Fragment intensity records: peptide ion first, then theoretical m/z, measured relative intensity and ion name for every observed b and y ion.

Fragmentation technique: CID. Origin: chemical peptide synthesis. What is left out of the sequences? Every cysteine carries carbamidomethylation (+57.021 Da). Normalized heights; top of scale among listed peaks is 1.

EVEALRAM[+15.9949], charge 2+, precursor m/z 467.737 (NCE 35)
166.053/0.170 "y1", 229.118/0.060 "b2", 237.090/0.200 "y2", 353.681/0.060 "y6²⁺", 358.161/0.030 "b3", 385.214/0.020 "b7²⁺", 393.191/1.000 "y3", 429.198/0.020 "b4", 506.276/0.350 "y4", 542.282/0.040 "b5",
577.313/0.180 "y5", 698.383/0.030 "b6", 706.355/0.190 "y6", 769.420/0.100 "b7"

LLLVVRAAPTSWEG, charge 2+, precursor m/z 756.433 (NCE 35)
340.259/0.010 "b3", 391.161/0.020 "y3", 439.328/0.010 "b4", 478.193/0.010 "y4", 538.396/0.010 "b5", 643.349/0.020 "y12²⁺", 654.395/0.060 "b12²⁺", 676.294/0.720 "y6", 694.497/0.060 "b6", 699.891/0.020 "y13²⁺",
718.917/0.210 "b13²⁺", 747.331/0.040 "y7", 765.535/0.060 "b7", 818.368/0.030 "y8", 836.572/1.000 "b8", 933.624/0.020 "b9", 974.469/0.040 "y9", 1034.672/0.040 "b10", 1073.537/0.040 "y10", 1121.704/0.070 "b11",
1172.606/0.020 "y11", 1285.690/0.010 "y12", 1307.783/0.040 "b12"

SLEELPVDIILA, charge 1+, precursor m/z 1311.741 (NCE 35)
572.293/0.050 "b5", 669.345/0.030 "b6", 740.455/0.220 "y7", 768.414/0.060 "b7", 853.539/0.030 "y8", 883.441/0.120 "b8", 982.582/0.020 "y9", 996.525/0.560 "b9", 1109.609/1.000 "b10", 1111.625/0.020 "y10",
1222.693/0.980 "b11"

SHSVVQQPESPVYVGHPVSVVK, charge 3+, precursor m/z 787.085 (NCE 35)
225.098/0.080 "b2", 246.181/0.040 "y2", 266.179/0.010 "y5²⁺", 312.130/0.070 "b3", 314.705/0.060 "y6²⁺", 345.250/0.020 "y3", 383.696/0.070 "b7²⁺", 411.199/0.140 "b4", 432.282/0.070 "y4", 461.279/0.020 "y9²⁺",
510.267/0.370 "b5", 531.350/0.040 "y5", 540.259/0.030 "b10²⁺", 542.811/0.100 "y10²⁺", 588.786/0.030 "b11²⁺", 592.345/0.010 "y11²⁺", 628.403/0.400 "y6", 638.326/0.260 "b6", 640.872/0.350 "y12²⁺", 684.388/0.330 "y13²⁺",
719.852/0.060 "b13²⁺", 748.909/0.140 "y14²⁺", 765.462/0.220 "y7", 766.384/0.660 "b7", 769.386/0.380 "b14²⁺", 797.897/0.400 "b15²⁺", 822.483/0.550 "y8", 861.465/0.170 "y16²⁺", 863.437/0.010 "b8", 866.426/0.140 "b16²⁺",
921.552/0.220 "y9", 925.494/0.280 "y17²⁺", 964.487/0.050 "b18²⁺", 975.028/0.630 "y18²⁺", 992.480/0.090 "b9", 1024.562/0.500 "y19²⁺", 1057.537/0.080 "b20²⁺", 1068.078/1.000 "y20²⁺", 1079.512/0.110 "b10", 1084.615/0.250 "y10",
1107.071/0.200 "b21²⁺", 1183.683/0.040 "y11", 1275.633/0.040 "b12", 1280.736/0.180 "y12", 1367.768/0.070 "y13", 1438.696/0.010 "b13", 1537.765/0.010 "b14", 1593.864/0.090 "y15", 1594.786/0.110 "b15"

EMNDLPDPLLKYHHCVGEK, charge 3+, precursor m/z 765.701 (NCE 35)
490.160/0.020 "b4", 515.232/0.010 "y8²⁺", 579.280/0.020 "y9²⁺", 592.276/0.020 "y5", 603.244/0.150 "b5", 635.822/0.010 "y10²⁺", 729.335/0.030 "y6", 740.890/0.160 "y12²⁺", 798.404/0.020 "y13²⁺", 846.930/1.000 "y14²⁺",
903.472/0.180 "y15²⁺", 960.985/0.080 "y16²⁺", 1018.007/0.160 "y17²⁺", 1074.996/0.010 "b18²⁺"

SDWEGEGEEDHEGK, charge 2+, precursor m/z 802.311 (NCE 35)
333.177/0.040 "y3", 389.146/0.090 "b3", 470.236/0.110 "y4", 518.188/0.120 "b4", 543.720/0.070 "y10²⁺", 575.210/0.030 "b5", 585.263/0.110 "y5", 608.242/0.060 "y11²⁺", 701.281/1.000 "y12²⁺", 704.252/0.130 "b6",
714.305/0.150 "y6", 758.795/0.040 "y13²⁺", 761.274/0.030 "b7", 843.348/0.070 "y7", 890.316/0.040 "b8", 900.369/0.580 "y8", 1019.359/0.040 "b9", 1029.412/0.120 "y9", 1086.433/0.800 "y10", 1134.386/0.050 "b10",
1215.476/0.170 "y11", 1271.445/0.080 "b11", 1400.487/0.160 "b12", 1401.555/0.090 "y12", 1457.509/0.030 "b13"

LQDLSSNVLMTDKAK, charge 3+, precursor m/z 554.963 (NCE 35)
242.150/0.070 "b2", 346.245/0.010 "y3", 357.177/0.020 "b3", 453.260/0.010 "y8²⁺", 470.261/0.010 "b4", 562.320/0.010 "y5", 597.313/0.080 "y11²⁺", 653.855/0.080 "y12²⁺", 693.360/0.030 "y6", 711.369/1.000 "y13²⁺",
758.368/0.010 "b7", 775.398/0.110 "y14²⁺", 806.444/0.020 "y7", 857.436/0.010 "b8"

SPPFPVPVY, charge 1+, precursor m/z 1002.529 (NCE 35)
378.202/0.300 "y3", 429.213/0.060 "b4", 526.266/0.040 "b5", 574.324/0.550 "y5", 625.334/1.000 "b6", 721.392/0.040 "y6", 722.387/0.020 "b7", 818.445/0.770 "y7", 821.456/0.690 "b8", 915.497/0.170 "y8"

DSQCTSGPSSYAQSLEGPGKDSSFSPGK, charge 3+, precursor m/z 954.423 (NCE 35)
301.187/0.010 "y3", 331.125/0.020 "b3", 388.219/0.010 "y4", 491.155/0.060 "b4", 535.287/0.010 "y5", 553.777/0.030 "y11²⁺", 582.288/0.150 "y12²⁺", 592.203/0.030 "b5", 646.810/0.020 "y13²⁺", 679.235/0.050 "b6",
703.352/0.030 "y14²⁺", 709.352/0.030 "y7", 736.257/0.040 "b7", 746.868/0.100 "y15²⁺", 810.897/0.010 "y16²⁺", 824.378/0.010 "y8", 833.309/0.070 "b8", 846.415/0.080 "y17²⁺", 920.341/0.030 "b9", 927.947/0.130 "y18²⁺",
971.463/0.100 "y19²⁺", 1007.373/0.020 "b10", 1014.979/0.030 "y20²⁺", 1063.505/0.630 "y21²⁺", 1076.958/0.020 "b21²⁺", 1092.016/1.000 "y22²⁺", 1135.532/0.770 "y23²⁺", 1163.569/0.040 "y12", 1163.990/0.030 "b23²⁺", 1170.437/0.010 "b11",
1186.056/0.500 "y24²⁺", 1237.524/0.020 "b24²⁺", 1241.474/0.010 "b12", 1266.071/0.470 "y25²⁺", 1281.040/0.020 "b25²⁺", 1369.532/0.020 "b13", 1698.691/0.020 "b16"